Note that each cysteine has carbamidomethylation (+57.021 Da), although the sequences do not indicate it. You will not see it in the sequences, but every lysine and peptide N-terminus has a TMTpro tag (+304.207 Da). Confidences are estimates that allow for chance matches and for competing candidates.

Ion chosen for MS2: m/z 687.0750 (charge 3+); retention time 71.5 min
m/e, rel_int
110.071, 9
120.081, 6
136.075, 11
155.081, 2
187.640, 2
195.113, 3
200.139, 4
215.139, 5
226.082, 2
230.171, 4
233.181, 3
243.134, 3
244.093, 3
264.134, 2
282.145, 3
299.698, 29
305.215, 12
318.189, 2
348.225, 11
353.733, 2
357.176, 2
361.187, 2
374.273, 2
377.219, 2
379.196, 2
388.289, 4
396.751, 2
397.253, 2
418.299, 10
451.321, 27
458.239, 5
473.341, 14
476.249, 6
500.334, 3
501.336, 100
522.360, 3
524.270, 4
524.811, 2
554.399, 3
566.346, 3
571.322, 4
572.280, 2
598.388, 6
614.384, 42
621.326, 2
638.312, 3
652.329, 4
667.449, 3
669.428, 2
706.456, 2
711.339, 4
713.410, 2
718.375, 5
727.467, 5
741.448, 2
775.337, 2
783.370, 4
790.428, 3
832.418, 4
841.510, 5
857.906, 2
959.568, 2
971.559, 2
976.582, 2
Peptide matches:
1. PVPPPPSLENIYK | secure
Formula: C85[13C]14H157N17[15N]4O25; Theoretical neutral mass: 2058.2011 Da; Precursor error: +1.0 ppm; Matched intensity: 62%; From protein: Uracil-DNA glycosylase (UNG, P13051); Location: 172-184; Species: Homo sapiens; Observed mass: 2058.203 Da
Interpreted peaks: immonium Y = 136.08, internal PP = 195.11, internal LE-CO = 215.14, internal EN-H2O = 226.08, internal LE = 243.13, internal EN = 244.09, internal PPS-H2O = 264.13, internal PPS = 282.15, intact tag = 305.22, internal LEN = 357.18, a1 = 374.27, internal PPPS = 379.20, y1 = 451.32, a2 = 473.34, internal PPPPS = 476.25, b2 = 501.34, internal PPSLE = 524.27, b3 = 598.39, y2 = 614.38, internal PPPSLE = 621.33, internal PPSLEN = 638.31, y3 = 727.47, y4 = 841.51, b7 = 976.58

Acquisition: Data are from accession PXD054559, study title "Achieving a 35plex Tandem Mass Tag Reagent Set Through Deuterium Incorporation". Biological source: Homo sapiens. Experimental condition: material: cells. Protease: trypsin. Precursors were fragmented using HCD.